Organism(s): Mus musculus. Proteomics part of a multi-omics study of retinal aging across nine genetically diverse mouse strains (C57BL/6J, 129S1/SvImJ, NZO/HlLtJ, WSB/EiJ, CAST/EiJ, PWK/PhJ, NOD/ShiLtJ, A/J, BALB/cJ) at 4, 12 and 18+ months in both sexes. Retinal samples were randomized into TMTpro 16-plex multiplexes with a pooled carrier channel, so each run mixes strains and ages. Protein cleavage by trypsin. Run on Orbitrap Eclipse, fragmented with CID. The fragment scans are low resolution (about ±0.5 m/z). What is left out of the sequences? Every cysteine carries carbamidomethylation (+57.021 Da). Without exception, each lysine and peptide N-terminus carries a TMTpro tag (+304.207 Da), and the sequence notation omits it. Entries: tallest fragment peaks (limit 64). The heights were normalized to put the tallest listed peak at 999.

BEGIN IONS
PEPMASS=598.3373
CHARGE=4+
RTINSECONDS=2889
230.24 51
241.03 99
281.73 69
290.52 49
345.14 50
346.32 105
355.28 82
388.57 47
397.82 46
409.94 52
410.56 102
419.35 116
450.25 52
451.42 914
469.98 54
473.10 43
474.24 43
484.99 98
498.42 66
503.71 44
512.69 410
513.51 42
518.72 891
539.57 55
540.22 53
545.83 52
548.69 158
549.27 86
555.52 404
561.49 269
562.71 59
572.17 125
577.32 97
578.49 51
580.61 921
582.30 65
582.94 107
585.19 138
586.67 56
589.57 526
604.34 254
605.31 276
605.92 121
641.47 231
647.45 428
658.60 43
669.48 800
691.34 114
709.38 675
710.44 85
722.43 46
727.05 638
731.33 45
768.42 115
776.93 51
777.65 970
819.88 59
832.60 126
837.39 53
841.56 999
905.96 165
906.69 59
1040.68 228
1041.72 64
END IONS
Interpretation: KEETIQDTQEEK (confidence 99%)
PTMs: only the fixed ones; Chemical formula: C84[13C]21H175N19[15N]6O36; Theoretical neutral mass: 2389.3158 Da; Share of listed intensity explained: 54%; Backbone bonds with an ion: 9 of 11; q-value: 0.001; Species: Mus musculus
Peak annotations: y(3)++ (355.28), y(4)++ (419.35), y(1) (451.42), y(5)++ (469.98), b(3)++ (498.42), b(4)++ (549.27), y(2) (580.61), b(5)++ (605.31), b(6)++ (669.48), y(3)-H2O (691.34), y(3) (709.38), y(3) iso1 (710.44), b(7)++ (727.05), b(8)-H2O++ (768.42), b(8)++ (777.65), b(9)-H2O++ (832.60), y(4) (837.39), b(9)++ (841.56), b(10)++ (905.96)